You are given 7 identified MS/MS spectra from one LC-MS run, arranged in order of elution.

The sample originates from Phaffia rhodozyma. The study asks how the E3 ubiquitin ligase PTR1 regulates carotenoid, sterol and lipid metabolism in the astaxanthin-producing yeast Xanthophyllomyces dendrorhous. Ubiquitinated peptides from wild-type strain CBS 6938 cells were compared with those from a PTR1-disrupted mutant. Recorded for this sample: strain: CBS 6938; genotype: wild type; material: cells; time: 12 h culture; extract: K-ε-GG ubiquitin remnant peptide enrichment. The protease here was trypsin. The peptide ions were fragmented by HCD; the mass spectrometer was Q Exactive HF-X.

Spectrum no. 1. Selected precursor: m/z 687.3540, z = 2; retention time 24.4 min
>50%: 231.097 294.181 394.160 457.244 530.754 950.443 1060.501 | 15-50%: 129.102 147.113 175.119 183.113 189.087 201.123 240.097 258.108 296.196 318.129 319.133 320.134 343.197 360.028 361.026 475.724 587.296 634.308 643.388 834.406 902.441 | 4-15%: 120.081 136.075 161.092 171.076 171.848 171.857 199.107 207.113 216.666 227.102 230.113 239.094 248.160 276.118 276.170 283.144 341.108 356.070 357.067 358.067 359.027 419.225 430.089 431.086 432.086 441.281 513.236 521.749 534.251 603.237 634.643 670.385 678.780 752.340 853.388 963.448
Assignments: 175.119 -> y(1), 834.406 -> y(6), 963.448 -> y(7), 1060.501 -> y(8), 530.754 -> y(8) 2+, 587.296 -> y(9) 2+, 201.123 -> b(2), 521.749 -> y(8)-H2O 2+, 183.113 -> b(2)-H2O, 296.196 -> b(3)-H2O, 853.388 -> b(8)-NH3
Peptide: VTLPESNEK(gg)SR
Estimated confidence: secure, 99%
Mass error: -0.9 ppm
Cleavages seen: 5 of 10

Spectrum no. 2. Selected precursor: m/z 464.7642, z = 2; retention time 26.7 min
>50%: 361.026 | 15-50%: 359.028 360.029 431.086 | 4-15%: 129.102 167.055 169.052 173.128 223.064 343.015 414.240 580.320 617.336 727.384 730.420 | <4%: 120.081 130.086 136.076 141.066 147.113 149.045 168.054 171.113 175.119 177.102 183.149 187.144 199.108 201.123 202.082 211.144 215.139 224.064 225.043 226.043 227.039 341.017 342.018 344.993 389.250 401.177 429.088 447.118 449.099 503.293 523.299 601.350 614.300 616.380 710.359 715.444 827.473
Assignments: 175.119 -> y(1), 389.250 -> y(3), 503.293 -> y(4), 617.336 -> y(5), 730.420 -> y(6), 827.473 -> y(7), 414.240 -> y(7) 2+, 199.108 -> b(2), 171.113 -> a(2)
Peptide: TPINNTLR
Estimated confidence: probable, 90%
Mass error: +0.1 ppm
Cleavages seen: 6 of 7
Likely also present: SGGFGGPPPR [z=2] - 202.082 -> b(3), 523.299 -> y(5), 580.320 -> y(6), 727.384 -> y(7)

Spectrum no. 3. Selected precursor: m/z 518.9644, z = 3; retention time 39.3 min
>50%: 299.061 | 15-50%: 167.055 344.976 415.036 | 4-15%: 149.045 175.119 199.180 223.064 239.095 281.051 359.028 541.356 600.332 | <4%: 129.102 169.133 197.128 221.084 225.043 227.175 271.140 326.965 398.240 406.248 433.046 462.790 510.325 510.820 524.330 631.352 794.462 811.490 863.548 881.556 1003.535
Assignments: 175.119 -> y(1), 631.352 -> y(5), 1003.535 -> y(8), 600.332 -> y(10) 2+
Peptide: IK(gg)PVVC(cam)INKVDR
Estimated confidence: probable, 90%
Mass error: +0.1 ppm
Cleavages seen: 4 of 11

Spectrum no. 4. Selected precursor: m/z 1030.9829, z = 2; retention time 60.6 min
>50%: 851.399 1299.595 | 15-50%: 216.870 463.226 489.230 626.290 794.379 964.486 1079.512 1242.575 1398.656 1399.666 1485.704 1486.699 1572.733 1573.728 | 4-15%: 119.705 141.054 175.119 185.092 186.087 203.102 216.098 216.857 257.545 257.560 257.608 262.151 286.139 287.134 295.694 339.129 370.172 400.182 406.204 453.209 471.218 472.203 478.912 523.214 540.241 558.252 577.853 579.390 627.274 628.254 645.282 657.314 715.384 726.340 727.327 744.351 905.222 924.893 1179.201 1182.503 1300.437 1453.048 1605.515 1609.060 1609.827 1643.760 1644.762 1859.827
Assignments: 175.119 -> y(1), 262.151 -> y(2), 406.204 -> y(4), 463.226 -> y(5), 626.290 -> y(6), 794.379 -> y(8), 851.399 -> y(9), 964.486 -> y(10), 1079.512 -> y(11), 1242.575 -> y(12), 1299.595 -> y(13), 1398.656 -> y(14), 1485.704 -> y(15), 1572.733 -> y(16), 1643.760 -> y(17), 203.102 -> b(2), 489.230 -> b(5), 185.092 -> b(2)-H2O, 286.139 -> b(3)-H2O, 400.182 -> b(4)-H2O, 471.218 -> b(5)-H2O, 472.203 -> b(5)-NH3, 558.252 -> b(6)-H2O, 645.282 -> b(7)-H2O, 744.351 -> b(8)-H2O, 186.087 -> internal NA, 216.098 -> internal TN, 287.134 -> internal TNA, 1399.666 -> y(14) isotope, 1486.699 -> y(15) isotope, 1573.728 -> y(16) isotope, 1644.762 -> y(17) isotope
Peptide: TTTNASSVGYDLGPAYGGSSR
Estimated confidence: secure, 99%
Mass error: +3.2 ppm
Cleavages seen: 16 of 20

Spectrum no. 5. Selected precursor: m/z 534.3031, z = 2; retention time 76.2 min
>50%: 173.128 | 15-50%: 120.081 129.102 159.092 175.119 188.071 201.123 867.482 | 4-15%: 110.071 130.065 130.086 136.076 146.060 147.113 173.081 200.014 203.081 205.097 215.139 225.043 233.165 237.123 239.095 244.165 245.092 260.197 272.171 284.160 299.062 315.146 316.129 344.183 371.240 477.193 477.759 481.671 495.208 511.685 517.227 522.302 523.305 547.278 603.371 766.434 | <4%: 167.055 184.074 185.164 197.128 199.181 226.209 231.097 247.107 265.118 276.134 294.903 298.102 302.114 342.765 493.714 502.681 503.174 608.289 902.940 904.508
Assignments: 147.113 -> y(1), 260.197 -> y(2), 603.371 -> y(5), 766.434 -> y(6), 867.482 -> y(7), 201.123 -> b(2), 129.102 -> y(1)-H2O, 130.086 -> y(1)-NH3, 284.160 -> b(3)-H2O, 173.128 -> a(2), 344.183 -> internal TEL, 495.208 -> internal TYTE, 136.076 -> Y immonium
Peptide: SITYTELLK
Estimated confidence: secure, 98%
Mass error: +0.6 ppm
Cleavages seen: 5 of 8

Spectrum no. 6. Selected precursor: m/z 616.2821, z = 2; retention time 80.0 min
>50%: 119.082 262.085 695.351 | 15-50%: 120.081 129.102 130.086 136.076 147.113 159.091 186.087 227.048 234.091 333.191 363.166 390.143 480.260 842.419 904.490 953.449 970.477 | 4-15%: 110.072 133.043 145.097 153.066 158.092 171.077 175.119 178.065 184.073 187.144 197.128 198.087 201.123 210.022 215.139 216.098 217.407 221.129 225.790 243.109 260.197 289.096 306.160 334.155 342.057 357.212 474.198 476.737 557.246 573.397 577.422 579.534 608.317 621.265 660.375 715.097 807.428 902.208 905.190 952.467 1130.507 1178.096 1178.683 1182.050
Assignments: 147.113 -> y(1), 333.191 -> y(2), 480.260 -> y(3), 608.317 -> y(4), 695.351 -> y(5), 842.419 -> y(6), 970.477 -> y(7), 1130.507 -> y(8), 262.085 -> b(2), 390.143 -> b(3), 129.102 -> y(1)-H2O, 130.086 -> y(1)-NH3, 952.467 -> y(7)-H2O, 953.449 -> y(7)-NH3, 476.737 -> y(7)-H2O 2+, 557.246 -> y(8)-NH3 2+, 234.091 -> a(2), 198.087 -> internal SQ-H2O, 216.098 -> internal SQ, 289.096 -> internal C(cam)Q, 306.160 -> internal FW-CO, 334.155 -> internal FW, 363.166 -> internal QFS, 120.081 -> F immonium, 133.043 -> C(cam) immonium, 159.091 -> W immonium
Peptide: TC(cam)QFSQFWK
Estimated confidence: secure, 99%
Mass error: +0.4 ppm
Cleavages seen: 8 of 8

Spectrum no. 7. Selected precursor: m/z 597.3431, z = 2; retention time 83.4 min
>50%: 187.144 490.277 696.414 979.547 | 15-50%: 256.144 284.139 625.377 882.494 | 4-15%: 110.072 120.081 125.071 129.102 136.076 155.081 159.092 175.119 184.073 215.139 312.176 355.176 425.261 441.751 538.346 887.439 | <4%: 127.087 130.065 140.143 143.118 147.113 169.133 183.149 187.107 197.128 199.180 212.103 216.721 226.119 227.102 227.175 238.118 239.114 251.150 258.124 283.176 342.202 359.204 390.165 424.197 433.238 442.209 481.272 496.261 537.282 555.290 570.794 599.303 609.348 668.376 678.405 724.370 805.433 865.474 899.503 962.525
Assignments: 175.119 -> y(1), 312.176 -> y(2), 425.261 -> y(3), 538.346 -> y(4), 625.377 -> y(5), 696.414 -> y(6), 441.751 -> y(7) 2+, 979.547 -> y(8), 490.277 -> y(8) 2+, 215.139 -> b(2), 678.405 -> y(6)-H2O, 865.474 -> y(7)-NH3, 433.238 -> y(7)-NH3 2+, 962.525 -> y(8)-NH3, 481.272 -> y(8)-H2O 2+, 197.128 -> b(2)-H2O, 187.144 -> a(2), 199.180 -> internal II-CO, 227.175 -> internal II, 251.150 -> internal IH, 256.144 -> internal PW-CO, 258.124 -> internal WA, 284.139 -> internal PW, 355.176 -> internal PWA, 442.209 -> internal PWAS, 555.290 -> internal PWASI, 668.376 -> internal PWASII, 110.072 -> H immonium, 159.092 -> W immonium
Peptide: TLPWASIIHR
Estimated confidence: secure, 99%
Mass error: -0.0 ppm
Cleavages seen: 8 of 9